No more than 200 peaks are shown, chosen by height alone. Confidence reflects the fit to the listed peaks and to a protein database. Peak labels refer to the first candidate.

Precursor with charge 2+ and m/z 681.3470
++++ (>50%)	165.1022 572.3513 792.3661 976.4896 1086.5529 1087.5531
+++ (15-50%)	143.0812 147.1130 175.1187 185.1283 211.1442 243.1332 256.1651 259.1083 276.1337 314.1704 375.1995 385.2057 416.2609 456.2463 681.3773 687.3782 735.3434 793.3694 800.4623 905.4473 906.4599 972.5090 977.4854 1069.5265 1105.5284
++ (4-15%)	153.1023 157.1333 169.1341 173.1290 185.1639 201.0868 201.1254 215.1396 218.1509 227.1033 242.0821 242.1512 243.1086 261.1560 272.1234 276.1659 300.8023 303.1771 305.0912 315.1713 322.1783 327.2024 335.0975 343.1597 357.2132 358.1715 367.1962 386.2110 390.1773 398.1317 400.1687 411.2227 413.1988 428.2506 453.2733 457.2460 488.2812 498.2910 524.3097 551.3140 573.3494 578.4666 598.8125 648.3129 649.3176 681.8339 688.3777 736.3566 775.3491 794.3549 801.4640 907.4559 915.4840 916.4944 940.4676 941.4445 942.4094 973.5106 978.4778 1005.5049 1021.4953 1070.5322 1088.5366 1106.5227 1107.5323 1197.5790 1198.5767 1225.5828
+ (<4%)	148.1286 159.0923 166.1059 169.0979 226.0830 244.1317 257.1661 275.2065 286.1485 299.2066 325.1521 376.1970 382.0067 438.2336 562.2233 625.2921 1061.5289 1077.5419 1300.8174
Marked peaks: y1 175.1187, b2-NH3 259.1083, internal DGV 272.1234, b2 276.1337, y2-NH3 286.1485, y2 303.1771, internal IDGV 385.2057, internal IDGV 13C 386.2110, b3 390.1773, y3 416.2609, b5 562.2233, y5 572.3513, y5 13C 573.3494, y6 687.3782, y6 13C 688.3777, y7 800.4623, y7 13C 801.4640, y8 915.4840, y8 13C 916.4944, y9 972.5090, y9 13C 973.5106, y10-NH3 1069.5265, y10-NH3 13C 1070.5322, y10 1086.5529, y10 13C 1087.5531, y11-NH3 1197.5790, y11-NH3 13C 1198.5767
Peptide: FQNGDIDGVLQR
How sure: 99%
Close rivals: none
Mods: none
Elemental formula: C58H92N18O20
Error: +4.3 ppm
Matched intensity: 36%
Protein's organism: Rattus norvegicus
Stretches of unproven order: F1-Q2, G8-V9

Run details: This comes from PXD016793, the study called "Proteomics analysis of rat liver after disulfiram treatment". Sample source (organism): Rattus norvegicus. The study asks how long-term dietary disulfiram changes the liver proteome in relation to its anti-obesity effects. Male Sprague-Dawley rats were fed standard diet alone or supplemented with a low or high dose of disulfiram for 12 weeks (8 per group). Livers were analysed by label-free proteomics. Recorded for this sample: strain: Sprague-Dawley; material: liver; treatment: none (standard diet alone); dose: 0 mg/kg body weight; medium: standard diet; time: 12 weeks. Proteins were cut into peptides with trypsin. Fragmentation by HCD; spectra measured on Q Exactive.